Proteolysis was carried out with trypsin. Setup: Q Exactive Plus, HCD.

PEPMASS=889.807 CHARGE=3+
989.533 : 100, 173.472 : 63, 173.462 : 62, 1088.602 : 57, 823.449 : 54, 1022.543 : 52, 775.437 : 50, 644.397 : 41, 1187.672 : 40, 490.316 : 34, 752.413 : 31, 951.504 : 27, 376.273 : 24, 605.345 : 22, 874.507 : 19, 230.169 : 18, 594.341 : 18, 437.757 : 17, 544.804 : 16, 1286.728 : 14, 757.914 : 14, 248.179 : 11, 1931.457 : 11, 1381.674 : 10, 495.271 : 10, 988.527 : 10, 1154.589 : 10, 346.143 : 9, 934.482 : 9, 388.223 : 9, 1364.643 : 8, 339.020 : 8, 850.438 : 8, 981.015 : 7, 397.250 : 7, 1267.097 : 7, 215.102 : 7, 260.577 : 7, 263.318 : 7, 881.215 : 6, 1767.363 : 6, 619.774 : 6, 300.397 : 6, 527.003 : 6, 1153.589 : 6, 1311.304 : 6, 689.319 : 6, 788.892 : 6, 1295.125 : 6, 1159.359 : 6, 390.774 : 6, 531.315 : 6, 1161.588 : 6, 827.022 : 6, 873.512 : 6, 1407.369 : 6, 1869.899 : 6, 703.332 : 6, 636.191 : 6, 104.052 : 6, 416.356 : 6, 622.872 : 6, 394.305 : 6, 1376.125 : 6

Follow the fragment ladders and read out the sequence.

For the precursor at m/z 889.807 in charge state 3+, the neutral mass is 2666.399 Da.

The y series goes from the C-terminus, and its starting value is water plus a proton (19.018):
y1 376.273: +357.255 = K(+229.16)
y2 490.316: +114.043 = N
y3 605.345: +115.029 = D
y4 752.413: +147.068 = F
y5 823.449: +71.036 = A
y6 951.504: +128.055 = Q
y7 1022.543: +71.039 = A
y8 1153.589: +131.046 = M
y10 1381.674: +228.085 = tentatively M + P, or N + N, order unknown
Last y ion to whole peptide (MH+): 1285.73 = a stretch of undetermined residues

Reading the b ions from the N-terminus, with a proton (1.007) as the start:
b 531.315: +530.308 = a stretch of undetermined residues
b 644.397: +113.082 = L/I
b 775.437: +131.040 = M
b 874.507: +99.070 = V
b 989.533: +115.026 = D
b 1088.602: +99.069 = V
b 1187.672: +99.070 = V
b 1286.728: +99.056 = V

These steps get as far as [530.308 Da]LMVDVVV[228.085 Da]MAQAFDNK[+229.1629], leaving the gaps open. I and L are not distinguished.

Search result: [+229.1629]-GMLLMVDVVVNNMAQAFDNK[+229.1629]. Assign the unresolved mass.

- [+229.1629]-GML: calculated 530.309, observed 530.308
- NN: calculated 228.086, observed 228.085
Whole peptide: calculated 2666.400 Da, measured 2666.399.

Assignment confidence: 99%
Fragment assignments:
b7 989.533
b8 1088.602
y5 823.449
y7 1022.543
b5 775.437
b4 644.397
b9 1187.672
y2 490.316
y4 752.413
y6 951.504
y1 376.273
y3 605.345
b6 874.507
intact tag 230.169
b10 1286.728
y10 1381.674
internal-MVD 346.143
y6-NH3 934.482
y10-NH3 1364.643
internal-VD 215.102
y8 1153.589
b3 531.315
imm. M 104.052